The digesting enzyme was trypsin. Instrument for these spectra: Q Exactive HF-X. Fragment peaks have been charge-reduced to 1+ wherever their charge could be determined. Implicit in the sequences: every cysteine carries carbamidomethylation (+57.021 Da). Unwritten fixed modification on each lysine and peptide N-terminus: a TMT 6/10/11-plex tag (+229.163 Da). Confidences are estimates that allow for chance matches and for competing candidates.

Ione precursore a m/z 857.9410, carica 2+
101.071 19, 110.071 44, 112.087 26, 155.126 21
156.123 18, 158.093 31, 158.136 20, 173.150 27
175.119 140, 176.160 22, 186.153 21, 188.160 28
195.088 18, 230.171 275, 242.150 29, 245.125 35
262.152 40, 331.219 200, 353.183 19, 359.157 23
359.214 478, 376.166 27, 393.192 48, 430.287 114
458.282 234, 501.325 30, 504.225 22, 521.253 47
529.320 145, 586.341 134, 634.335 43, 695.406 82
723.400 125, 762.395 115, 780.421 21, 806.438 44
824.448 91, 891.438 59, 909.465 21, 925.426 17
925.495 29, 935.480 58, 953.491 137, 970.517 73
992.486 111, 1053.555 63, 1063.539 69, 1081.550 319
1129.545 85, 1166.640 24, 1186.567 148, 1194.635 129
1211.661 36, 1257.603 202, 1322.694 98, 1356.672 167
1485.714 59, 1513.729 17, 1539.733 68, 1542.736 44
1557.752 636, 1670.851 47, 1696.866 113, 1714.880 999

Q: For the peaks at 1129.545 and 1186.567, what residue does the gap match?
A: Delta = 57.022; match: glycine (G) (residue mass 57.021).

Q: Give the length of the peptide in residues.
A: 13 residues in total.

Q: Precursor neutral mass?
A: M = (m/z − 1.00728) × 2 = 1713.867 Da.

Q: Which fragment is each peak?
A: 175.119 -> y1, 262.152 -> y2, 393.192 -> y3, 521.253 -> y4, 634.335 -> y5, 762.395 -> y6, 891.438 -> y7, 992.486 -> y8, 1129.545 -> y9, 1186.567 -> y10, 1257.603 -> y11, 1356.672 -> y12, 359.214 -> b1, 458.282 -> b2, 529.320 -> b3, 586.341 -> b4, 723.400 -> b5, 824.448 -> b6, 953.491 -> b7, 1081.550 -> b8, 1194.635 -> b9, 1322.694 -> b10, 158.093 -> y1-NH3, 245.125 -> y2-NH3, 376.166 -> y3-NH3, 504.225 -> y4-NH3, 806.438 -> b6-H2O, 935.480 -> b7-H2O, 1063.539 -> b8-H2O, 331.219 -> a1, 430.287 -> a2, 501.325 -> a3, 695.406 -> a5, 925.495 -> a7, 1053.555 -> a8, 1166.640 -> a9, 1714.880 -> precursor, 195.088 -> int. GH, 242.150 -> int. QL, 359.157 -> int. TEQ, 101.071 -> immonium Q, 110.071 -> immonium H, 112.087 -> immonium R-NH3, 230.171 -> whole tag

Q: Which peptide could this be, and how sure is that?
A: {"EVAGHTEQLQMSR": "99%"}

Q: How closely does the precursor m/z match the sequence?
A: Taking 857.9408 as the calculated m/z, the error equals +0.2 ppm.

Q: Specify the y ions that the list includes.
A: y1, y2, y3, y4, y5, y6, y7, y8, y9, y10, y11 and y12.